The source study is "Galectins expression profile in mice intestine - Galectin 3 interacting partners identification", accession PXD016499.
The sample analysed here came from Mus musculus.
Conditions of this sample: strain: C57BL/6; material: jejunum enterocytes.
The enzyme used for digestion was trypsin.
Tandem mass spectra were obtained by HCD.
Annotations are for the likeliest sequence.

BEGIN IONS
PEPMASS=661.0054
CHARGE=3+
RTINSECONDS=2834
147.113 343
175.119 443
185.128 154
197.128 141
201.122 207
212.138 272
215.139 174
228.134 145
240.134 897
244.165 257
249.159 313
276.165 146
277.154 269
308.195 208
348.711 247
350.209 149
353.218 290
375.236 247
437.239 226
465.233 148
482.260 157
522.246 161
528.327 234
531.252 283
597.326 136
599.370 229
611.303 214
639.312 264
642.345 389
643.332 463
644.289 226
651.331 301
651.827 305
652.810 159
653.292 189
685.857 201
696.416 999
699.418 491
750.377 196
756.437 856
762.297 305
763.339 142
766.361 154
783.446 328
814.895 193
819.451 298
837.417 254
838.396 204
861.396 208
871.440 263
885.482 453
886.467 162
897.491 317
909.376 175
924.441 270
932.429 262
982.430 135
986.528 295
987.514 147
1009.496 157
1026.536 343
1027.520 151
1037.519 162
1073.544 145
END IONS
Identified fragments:
mz,ion
147.113,y1
244.165,y2
528.327,y5
599.370,y6
696.416,y7
348.711,y7++
783.446,y8
897.491,y9
1026.536,y10
642.345,y13++
685.857,y14++
750.377,y15++
814.895,y16++
871.440,y17++
240.134,b2
353.218,b3
482.260,b4
611.303,b5
1009.496,y10-NH3
465.233,b4-NH3
838.396,b8-H2O
212.138,a2
Peptide candidates:
- [Delta:H(2)C(2)]-VNLEESTGVENSPAGARPK, highly likely
Precursor error: +1.6 ppm; Bonds covered: 13 of 18; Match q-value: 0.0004; Protein match: Sec1 family domain-containing protein 1 (Scfd1, Q8BRF7); Measured neutral mass: 1979.994 Da; Order not fixed by the main ion series: V1-N2, T7-V9, G15-R17